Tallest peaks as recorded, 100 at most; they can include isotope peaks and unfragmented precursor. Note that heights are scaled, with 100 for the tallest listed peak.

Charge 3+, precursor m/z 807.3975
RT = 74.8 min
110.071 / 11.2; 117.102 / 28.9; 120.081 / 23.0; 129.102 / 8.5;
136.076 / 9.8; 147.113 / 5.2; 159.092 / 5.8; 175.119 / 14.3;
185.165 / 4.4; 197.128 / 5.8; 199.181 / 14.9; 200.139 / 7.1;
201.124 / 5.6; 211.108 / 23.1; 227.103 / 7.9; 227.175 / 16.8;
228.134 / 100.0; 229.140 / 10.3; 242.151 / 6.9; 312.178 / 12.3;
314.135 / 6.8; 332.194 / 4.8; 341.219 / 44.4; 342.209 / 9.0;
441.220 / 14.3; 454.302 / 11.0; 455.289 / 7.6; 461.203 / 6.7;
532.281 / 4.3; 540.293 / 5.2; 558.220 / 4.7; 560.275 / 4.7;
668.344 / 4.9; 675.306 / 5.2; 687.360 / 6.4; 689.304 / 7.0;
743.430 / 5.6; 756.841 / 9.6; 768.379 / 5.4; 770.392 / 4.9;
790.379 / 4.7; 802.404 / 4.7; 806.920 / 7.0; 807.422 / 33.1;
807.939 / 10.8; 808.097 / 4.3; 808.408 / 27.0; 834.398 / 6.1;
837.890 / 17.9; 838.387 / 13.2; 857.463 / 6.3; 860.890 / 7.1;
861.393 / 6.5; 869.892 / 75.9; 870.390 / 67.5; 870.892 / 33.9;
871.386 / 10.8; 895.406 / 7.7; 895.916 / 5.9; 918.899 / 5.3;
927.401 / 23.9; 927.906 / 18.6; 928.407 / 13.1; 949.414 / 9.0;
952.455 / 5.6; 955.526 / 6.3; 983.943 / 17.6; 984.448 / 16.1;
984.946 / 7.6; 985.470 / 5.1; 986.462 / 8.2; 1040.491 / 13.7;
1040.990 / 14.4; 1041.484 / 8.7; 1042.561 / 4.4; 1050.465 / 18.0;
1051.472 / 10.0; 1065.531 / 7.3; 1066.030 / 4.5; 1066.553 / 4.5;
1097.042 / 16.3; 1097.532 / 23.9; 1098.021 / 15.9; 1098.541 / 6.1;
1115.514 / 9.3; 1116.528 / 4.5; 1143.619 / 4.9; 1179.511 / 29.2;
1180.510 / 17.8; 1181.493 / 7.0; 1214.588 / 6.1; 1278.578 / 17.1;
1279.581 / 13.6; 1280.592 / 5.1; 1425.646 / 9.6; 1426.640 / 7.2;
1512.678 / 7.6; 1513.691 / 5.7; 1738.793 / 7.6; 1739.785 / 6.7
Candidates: {"VQLLLDPESFVETDM[+15.9949]FVEHR": "99%"}
PTMs: oxidation on M15; Molecular formula: C108H166N26O35S; Mass error: -0.9 ppm; Matched intensity: 71%; Backbone bonds with an ion: 17 of 19; Order not fixed by the main ion series: V1-Q2, P7-E8
Explained peaks: y1 at 175.119, y2 at 312.178, y3 at 441.220, y4 at 540.293, y5 at 687.360, y6 at 834.398, y7 at 949.414, y8 at 1050.465, y9 at 1179.511, y10 at 1278.578, y11 at 1425.646, y12 at 1512.678, y12^2+ at 756.841, y14 at 1738.793, y14^2+ at 869.892, y15^2+ at 927.401, y16^2+ at 983.943, y17^2+ at 1040.491, y18^2+ at 1097.042, b2 at 228.134, b3 at 341.219, b4 at 454.302, y6-CH4SO at 770.392, y9-CH4SO at 1115.514, y10-CH4SO at 1214.588, y14-CH4SO^2+ at 837.890, y14-H2O^2+ at 860.890, y15-CH4SO^2+ at 895.406, y15-NH3^2+ at 918.899, b2-NH3 at 211.108, a2 at 200.139, int LL-CO at 199.181, int PE at 227.103, int LL at 227.175, int QL at 242.151, int PES at 314.135, int LLLD at 455.289, int PESF at 461.203, int PESFV at 560.275, immonium H at 110.071, immonium F at 120.081, b2 isotope at 229.140, y14-CH4SO^2+ isotope at 838.387, y14-H2O^2+ isotope at 861.393, y14^2+ isotope at 870.390, y14^2+ 2nd isotope at 870.892, y14^2+ 3rd isotope at 871.386, y15-CH4SO^2+ isotope at 895.916, y15^2+ isotope at 927.906, y15^2+ 2nd isotope at 928.407, y16^2+ isotope at 984.448, y16^2+ 2nd isotope at 984.946, y17^2+ isotope at 1040.990, y17^2+ 2nd isotope at 1041.484, y8 isotope at 1051.472, y12 isotope at 1513.691, y14 isotope at 1739.785
Further peaks fit a co-eluting peptide: AGTVWINC[+57.0215]YDVFGAQAPFGGYK, charge 3, m/z 807.72; its peaks: y1 at 147.113, y6 at 668.344, b10 at 1180.510, b11 at 1279.581, b12 at 1426.640

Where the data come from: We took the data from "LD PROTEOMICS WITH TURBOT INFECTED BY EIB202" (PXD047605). Biological source: Scophthalmus maximus. Protease used: trypsin. Spectra were acquired by HCD fragmentation; the instrument was Q Exactive HF.